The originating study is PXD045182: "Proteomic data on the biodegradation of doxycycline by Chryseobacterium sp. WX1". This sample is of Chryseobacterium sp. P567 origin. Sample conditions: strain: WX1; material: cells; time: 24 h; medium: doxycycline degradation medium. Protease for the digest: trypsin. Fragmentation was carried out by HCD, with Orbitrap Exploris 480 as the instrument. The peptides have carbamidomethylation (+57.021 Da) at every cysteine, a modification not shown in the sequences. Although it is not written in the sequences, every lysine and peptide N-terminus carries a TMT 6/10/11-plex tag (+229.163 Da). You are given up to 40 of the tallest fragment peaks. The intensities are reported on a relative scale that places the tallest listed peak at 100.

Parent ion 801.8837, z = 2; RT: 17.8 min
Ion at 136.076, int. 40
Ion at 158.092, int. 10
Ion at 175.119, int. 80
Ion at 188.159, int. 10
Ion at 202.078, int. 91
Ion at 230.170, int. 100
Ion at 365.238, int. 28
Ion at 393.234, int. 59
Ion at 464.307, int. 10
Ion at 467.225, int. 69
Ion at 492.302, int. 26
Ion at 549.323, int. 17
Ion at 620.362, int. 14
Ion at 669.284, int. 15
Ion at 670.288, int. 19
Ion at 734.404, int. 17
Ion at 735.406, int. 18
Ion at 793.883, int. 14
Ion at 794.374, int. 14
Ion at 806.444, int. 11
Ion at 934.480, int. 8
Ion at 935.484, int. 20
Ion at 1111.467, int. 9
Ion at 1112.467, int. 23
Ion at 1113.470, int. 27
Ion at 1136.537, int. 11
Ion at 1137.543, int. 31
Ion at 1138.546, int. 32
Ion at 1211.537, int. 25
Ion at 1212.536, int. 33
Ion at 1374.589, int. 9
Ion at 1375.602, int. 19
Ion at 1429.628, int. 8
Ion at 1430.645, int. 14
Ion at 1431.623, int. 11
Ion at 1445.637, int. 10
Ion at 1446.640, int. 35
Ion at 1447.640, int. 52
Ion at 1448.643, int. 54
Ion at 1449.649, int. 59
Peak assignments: 175.119 -> y1, 467.225 -> y3, 669.284 -> y5, 1111.467 -> y10, 393.234 -> b1, 492.302 -> b2, 549.323 -> b3, 620.362 -> b4, 734.404 -> b5, 934.480 -> b7, 1136.537 -> b9, 158.092 -> y1-NH3, 365.238 -> a1, 464.307 -> a2, 136.076 -> Imm-Y, 230.170 -> tag ion
Assignment: YVGANAESDYER
Chance of being right: 0.99
Could also be: none close
Modifications: only the fixed ones
Molecular formula: C66[13C]4H104N17[15N]O25
Theoretical neutral mass: 1601.7525 Da
Error: +0.2 ppm
Share of listed intensity explained: 45%
Cleavages seen: 8 of 11
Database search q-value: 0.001
Precursor neutral mass: 1601.753 Da
Residues the ladder does not order: A6-E7, S8-D9, Y10-E11